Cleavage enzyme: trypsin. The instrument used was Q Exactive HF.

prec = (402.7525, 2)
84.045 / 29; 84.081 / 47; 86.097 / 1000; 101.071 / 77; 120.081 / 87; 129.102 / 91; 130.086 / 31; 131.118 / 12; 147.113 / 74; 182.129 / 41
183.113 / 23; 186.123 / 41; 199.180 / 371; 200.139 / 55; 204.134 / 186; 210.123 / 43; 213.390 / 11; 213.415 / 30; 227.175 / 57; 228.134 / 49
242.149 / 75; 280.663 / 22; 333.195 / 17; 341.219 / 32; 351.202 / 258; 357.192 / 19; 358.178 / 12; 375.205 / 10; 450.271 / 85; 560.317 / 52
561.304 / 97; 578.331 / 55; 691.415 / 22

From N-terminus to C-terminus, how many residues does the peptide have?
7 amino acid residues.

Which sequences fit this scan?
LLQVFGK (high, 99%)

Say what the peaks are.
84.045 = imm Q-NH3, 84.081 = imm K-NH3, 86.097 = imm L/I, 101.071 = imm Q, 120.081 = imm F, 129.102 = y1-H2O, 130.086 = y1-NH3, 147.113 = y1, 186.123 = y2-H2O, 199.180 = a2, 200.139 = internal-QV-CO, 204.134 = y2, 227.175 = b2, 228.134 = internal-QV, 242.149 = internal-LQ, 341.219 = internal-LQV, 351.202 = y3, 375.205 = internal-QVF, 450.271 = y4, 561.304 = y5-NH3, 578.331 = y5, 691.415 = y6

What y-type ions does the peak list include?
y1, y2, y3, y4, y5 and y6.

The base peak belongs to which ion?
m/z 86.097 is imm L/I: the immonium ion of leucine or isoleucine.

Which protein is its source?
Actin-modulator (DPMN_005511, A0A9D4MQI3), residues 230 to 236; number of other genes with the same peptide: 1.